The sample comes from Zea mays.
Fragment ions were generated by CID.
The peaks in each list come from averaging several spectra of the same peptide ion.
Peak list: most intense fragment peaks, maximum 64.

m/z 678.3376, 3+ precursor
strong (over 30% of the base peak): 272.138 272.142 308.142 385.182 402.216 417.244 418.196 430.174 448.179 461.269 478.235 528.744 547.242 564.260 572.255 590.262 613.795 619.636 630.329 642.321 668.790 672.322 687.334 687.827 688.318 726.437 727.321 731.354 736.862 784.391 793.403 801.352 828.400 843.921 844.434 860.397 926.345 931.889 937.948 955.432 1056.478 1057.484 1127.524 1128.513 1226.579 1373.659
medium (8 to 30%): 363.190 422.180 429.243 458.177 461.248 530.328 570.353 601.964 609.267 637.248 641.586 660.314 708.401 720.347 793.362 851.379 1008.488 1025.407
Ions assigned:
* 417.244 = int. VFVA
* 430.174 = b5-18
* 448.179 = b5
* 461.269 = int. TIVF
* 528.744 = y8(2+)
* 564.260 = y9(2+)
* 572.255 = y4-18
* 590.262 = y4
* 613.795 = y10(2+)
* 642.321 = b7-18
* 672.322 = precursor-18(3+)
* 687.334 = y11(2+)
* 687.827 = y11(2+) 13C
* 688.318 = y11(2+) 13C2
* 727.321 = y5
* 736.862 = y12(2+)
* 784.391 = y13-18(2+)
* 793.403 = y13(2+)
* 843.921 = y14(2+)
* 844.434 = y14(2+) 13C
* 937.948 = y16(2+)
* 955.432 = y7
* 1056.478 = y8
* 1127.524 = y9
* 1128.513 = y9 13C
* 1226.579 = y10
* 1373.659 = y11
Candidate peptides:
1. SAGMTIVFVATEVHPWC(+57.02)K | near certain, 99%
Modifications: carbamidomethylation on C17; Theoretical neutral mass: 2031.9910 Da; Stretches of unproven order: S1-A2, G3-M4, E12-V13, P15-K18